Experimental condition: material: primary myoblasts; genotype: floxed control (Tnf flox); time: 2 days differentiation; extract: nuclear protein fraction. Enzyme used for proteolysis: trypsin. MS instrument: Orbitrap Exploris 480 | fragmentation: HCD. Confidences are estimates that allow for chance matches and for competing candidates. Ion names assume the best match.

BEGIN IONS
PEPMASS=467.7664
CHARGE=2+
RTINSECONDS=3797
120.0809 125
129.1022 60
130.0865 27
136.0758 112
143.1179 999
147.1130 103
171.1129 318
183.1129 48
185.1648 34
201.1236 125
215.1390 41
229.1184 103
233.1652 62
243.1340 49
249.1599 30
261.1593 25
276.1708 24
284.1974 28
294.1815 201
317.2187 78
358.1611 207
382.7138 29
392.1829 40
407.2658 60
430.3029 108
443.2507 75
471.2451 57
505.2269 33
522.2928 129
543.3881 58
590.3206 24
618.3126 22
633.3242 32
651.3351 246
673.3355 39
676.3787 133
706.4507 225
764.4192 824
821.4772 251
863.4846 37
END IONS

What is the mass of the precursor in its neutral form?
Neutral mass: 933.518 Da; formula: (m/z − 1.00728) × 2.

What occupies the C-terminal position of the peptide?
Lysine (K)

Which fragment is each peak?
147.1130 = y1, 294.1815 = y2, 407.2658 = y3, 522.2928 = y4, 651.3351 = y5, 764.4192 = y6, 382.7138 = y6++, 863.4846 = y7, 171.1129 = b2, 284.1974 = b3, 129.1022 = y1-H2O, 130.0865 = y1-NH3, 276.1708 = y2-H2O, 633.3242 = y5-H2O, 143.1179 = a2, 215.1390 = internal LE-CO, 233.1652 = internal IF-CO, 243.1340 = internal LE, 261.1593 = internal IF, 358.1611 = internal LED, 471.2451 = internal LEDI, 505.2269 = internal EDIF, 120.0809 = Imm-F

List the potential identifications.
AVLEDIFK
Confidence: 0.99
Likely also present: LDYILGLK (2+, m/z 467.78): 229.1184 = b2, 317.2187 = y3, 392.1829 = b3, 430.3029 = y4, 543.3881 = y5, 706.4507 = y6, 821.4772 = y7